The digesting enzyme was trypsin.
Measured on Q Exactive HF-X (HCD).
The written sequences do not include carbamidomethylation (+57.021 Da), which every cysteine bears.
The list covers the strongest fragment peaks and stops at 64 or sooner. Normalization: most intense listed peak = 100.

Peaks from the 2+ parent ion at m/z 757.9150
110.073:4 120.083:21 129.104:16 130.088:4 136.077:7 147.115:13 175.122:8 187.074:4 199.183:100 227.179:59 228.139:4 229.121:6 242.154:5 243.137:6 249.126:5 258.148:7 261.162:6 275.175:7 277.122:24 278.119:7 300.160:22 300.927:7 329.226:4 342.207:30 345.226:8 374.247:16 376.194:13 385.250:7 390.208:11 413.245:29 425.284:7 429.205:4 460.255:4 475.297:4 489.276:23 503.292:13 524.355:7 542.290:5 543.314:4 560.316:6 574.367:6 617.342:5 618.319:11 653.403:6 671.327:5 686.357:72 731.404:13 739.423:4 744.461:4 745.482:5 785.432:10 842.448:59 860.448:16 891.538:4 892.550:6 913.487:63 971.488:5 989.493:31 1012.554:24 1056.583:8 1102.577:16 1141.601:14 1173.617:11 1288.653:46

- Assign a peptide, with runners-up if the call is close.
  LIDALEELEDVQK
ID confidence: 99%
Other contenders: none

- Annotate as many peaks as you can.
  147.115 (y1 +K), 275.175 (y2 +Q), 374.247 (y3 +V), 489.276 (y4 +D), 618.319 (y5 +E), 731.404 (y6 +L), 860.448 (y7 +E), 989.493 (y8 +E), 1102.577 (y9 +L), 1173.617 (y10 +A), 1288.653 (y11 +D), 227.179 (b2 +LI), 342.207 (b3 +D), 413.245 (b4 +A), 129.104 (y1-H2O), 130.088 (y1-NH3), 258.148 (y2-NH3), 971.488 (y8-H2O), 199.183 (a2), 385.250 (a4), 300.160 (internal IDA), 429.205 (internal DALE)
Another precursor seems to contribute: ILFEVAGVPEDVAR, 2+, precursor 757.92. Ions: 175.122 (y1), 460.255 (y4), 503.292 (b4), 686.357 (y6), 785.432 (y7), 842.448 (y8), 913.487 (y9), 1012.554 (y10), 1141.601 (y11)